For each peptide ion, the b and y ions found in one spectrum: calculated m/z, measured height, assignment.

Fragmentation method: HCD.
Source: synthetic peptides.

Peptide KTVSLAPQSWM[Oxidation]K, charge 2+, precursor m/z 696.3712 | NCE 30
147.113 24 y1
230.150 19 b2
294.148 15 y2
329.218 16 b3
480.228 8 y3
529.334 18 b5
567.260 12 y4
600.372 35 b6
632.324 14 y11(2+)
792.371 100 y6
825.483 8 b8
863.408 63 y7
912.515 15 b9
976.492 18 y8
1063.524 44 y9
1098.594 31 b10
1162.593 40 y10
1245.630 10 b11
1263.640 27 y11

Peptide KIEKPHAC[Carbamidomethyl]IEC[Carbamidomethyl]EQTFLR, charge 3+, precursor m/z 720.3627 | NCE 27
175.119 35 y1
242.186 13 b2
288.203 15 y2
367.221 10 b6(2+)
371.229 17 b3
402.740 23 b7(2+)
435.271 12 y3
477.229 5 y7(2+)
482.755 37 b8(2+)
499.324 18 b4
536.319 25 y4
539.297 37 b9(2+)
598.292 3 y9(2+)
603.819 45 b10(2+)
664.378 28 y5
678.308 12 y10(2+)
683.834 15 b11(2+)
713.826 5 y11(2+)
733.436 20 b6
748.355 15 b12(2+)
782.356 17 y12(2+)
793.420 30 y6
804.473 7 b7
812.385 13 b13(2+)
830.882 100 y13(2+)
862.908 5 b14(2+)
894.930 28 y14(2+)
936.443 8 b15(2+)
953.451 57 y7
959.451 100 y15(2+)
992.985 7 b16(2+)
1015.993 93 y16(2+)
1077.587 3 b9
1082.494 58 y8
1195.578 20 y9
1206.630 3 b10
1355.608 13 y10
1426.645 5 y11

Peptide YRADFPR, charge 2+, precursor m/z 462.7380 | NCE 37
175.119 35 y1
253.622 1 b4(2+)
272.172 12 y2
320.172 10 b2
381.206 6 y6(2+)
391.209 3 b3
419.240 67 y3
506.236 100 b4
534.267 10 y4
605.304 37 y5
653.304 31 b5
750.357 2 b6

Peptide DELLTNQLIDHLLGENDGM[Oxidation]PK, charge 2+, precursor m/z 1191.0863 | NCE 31
147.113 7 y1
244.166 100 y2
245.077 48 b2
358.161 79 b3
391.201 7 y3
448.222 59 y4
471.245 24 b4
563.249 7 y5
572.293 17 b5
677.292 17 y6
686.336 7 b6
703.370 7 b12(2+)
806.335 7 y7
814.394 24 b7
863.356 45 y8
905.444 10 y16(2+)
927.478 21 b8
955.967 17 y17(2+)
976.440 31 y9
1012.510 14 y18(2+)
1040.562 3 b9
1069.052 7 y19(2+)
1089.525 17 y10
1133.573 7 y20(2+)
1155.589 3 b10
1226.583 21 y11
1292.648 14 b11
1341.610 24 y12
1405.732 14 b12
1454.694 14 y13
1518.816 14 b13
1567.778 7 y14

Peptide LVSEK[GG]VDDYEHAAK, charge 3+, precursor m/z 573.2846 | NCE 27
147.113 3 y1
213.160 22 b2
218.150 4 y2
289.187 5 y3
300.192 2 b3
359.680 2 y6(2+)
417.193 2 y7(2+)
426.246 6 y4
474.707 2 y8(2+)
524.241 2 y9(2+)
555.289 4 y5
645.310 22 y10(2+)
709.831 5 y11(2+)
718.352 6 y6
753.347 100 y12(2+)
802.881 17 y13(2+)
833.379 6 y7
948.406 17 y8
1047.474 12 y9
1289.612 2 y10

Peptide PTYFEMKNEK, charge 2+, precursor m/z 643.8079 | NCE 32
147.113 56 y1
199.108 98 b2
276.155 9 y2
362.171 28 b3
390.198 35 y3
463.226 14 y7(2+)
509.239 9 b4
518.293 32 y4
544.758 28 y8(2+)
570.755 5 b9(2+)
595.282 40 y9(2+)
638.282 12 b5
649.334 54 y5
778.376 61 y6
897.417 5 b7
925.445 100 y7
1011.460 4 b8
1088.508 89 y8
1140.503 7 b9
1189.556 63 y9

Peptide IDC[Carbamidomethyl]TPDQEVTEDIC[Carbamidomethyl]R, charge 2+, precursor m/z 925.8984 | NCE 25
175.119 4 y1
229.118 10 b2
335.150 9 y2
389.149 19 b3
448.234 8 y3
490.197 17 b4
563.261 12 y4
681.304 41 y11(2+)
692.303 10 y5
702.276 3 b6
731.828 12 y12(2+)
793.351 34 y6
811.843 13 y13(2+)
830.335 4 b7
869.356 3 y14(2+)
892.419 18 y7
959.378 5 b8
1021.462 14 y8
1058.446 5 b9
1149.521 9 y9
1159.494 1 b10
1264.547 6 y10
1288.536 2 b11
1361.600 100 y11
1403.563 2 b12
1462.648 10 y12
1622.678 1 y13

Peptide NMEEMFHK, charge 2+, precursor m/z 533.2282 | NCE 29
147.113 22 y1
246.091 30 b2
284.172 29 y2
375.133 13 b3
410.687 3 y6(2+)
431.240 14 y3
476.207 19 y7(2+)
504.176 4 b4
562.281 21 y4
691.323 44 y5
820.366 100 y6
951.406 10 y7

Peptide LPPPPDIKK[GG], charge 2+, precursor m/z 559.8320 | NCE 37
211.144 25 b2
261.156 18 y1
357.711 8 y5(2+)
389.251 18 y2
406.237 53 y6(2+)
454.764 36 y7(2+)
502.335 22 y3
503.290 15 y8(2+)
617.362 5 y4
714.414 44 y5
811.467 100 y6
908.520 95 y7
1005.573 4 y8

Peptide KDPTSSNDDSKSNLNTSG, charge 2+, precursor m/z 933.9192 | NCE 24
244.129 15 b2
745.342 15 b14(2+)
802.363 23 b15(2+)
812.358 100 y16(2+)
845.364 8 b8
852.887 31 b16(2+)
869.872 15 y17(2+)
896.403 31 b17(2+)
907.448 15 y9
960.391 15 b9